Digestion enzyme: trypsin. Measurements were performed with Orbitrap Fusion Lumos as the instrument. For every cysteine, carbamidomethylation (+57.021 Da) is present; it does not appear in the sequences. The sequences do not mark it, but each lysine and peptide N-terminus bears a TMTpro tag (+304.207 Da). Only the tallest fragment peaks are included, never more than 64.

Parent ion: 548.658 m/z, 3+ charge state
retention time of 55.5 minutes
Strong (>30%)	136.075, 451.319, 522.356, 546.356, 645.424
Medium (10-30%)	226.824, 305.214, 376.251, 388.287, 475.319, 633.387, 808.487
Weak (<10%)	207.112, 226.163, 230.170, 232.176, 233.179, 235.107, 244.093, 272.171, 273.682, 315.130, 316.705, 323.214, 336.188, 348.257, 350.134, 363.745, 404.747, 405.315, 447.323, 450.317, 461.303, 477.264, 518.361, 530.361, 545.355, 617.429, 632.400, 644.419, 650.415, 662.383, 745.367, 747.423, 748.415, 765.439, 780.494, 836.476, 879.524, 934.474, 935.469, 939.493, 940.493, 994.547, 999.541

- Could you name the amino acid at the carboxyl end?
  Lysine [K].

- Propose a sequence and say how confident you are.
  AVAVYADQAK 99%

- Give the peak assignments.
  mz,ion
136.075,imm Y
207.112,internal YA-28
226.163,y1^2
235.107,internal YA
244.093,internal DQ
305.214,tag ion
315.130,internal ADQ
348.257,a1
350.134,internal YAD
376.251,b1
447.323,a2
451.319,y1
475.319,b2
518.361,a3
522.356,y2
546.356,b3
617.429,a4
632.400,y3-18
633.387,y3-17
645.424,b4
650.415,y3
747.423,y4-18
748.415,y4-17
765.439,y4
780.494,a5
808.487,b5
836.476,y5
879.524,b6
994.547,b7
999.541,y6

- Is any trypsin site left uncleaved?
  None.

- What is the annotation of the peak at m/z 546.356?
  m/z 546.356 = b3; the first 3 residues (AVA), charge 1+.

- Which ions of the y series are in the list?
  y1, y2, y3, y4, y5 and y6.

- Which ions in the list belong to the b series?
  b1, b2, b3, b4, b5, b6 and b7.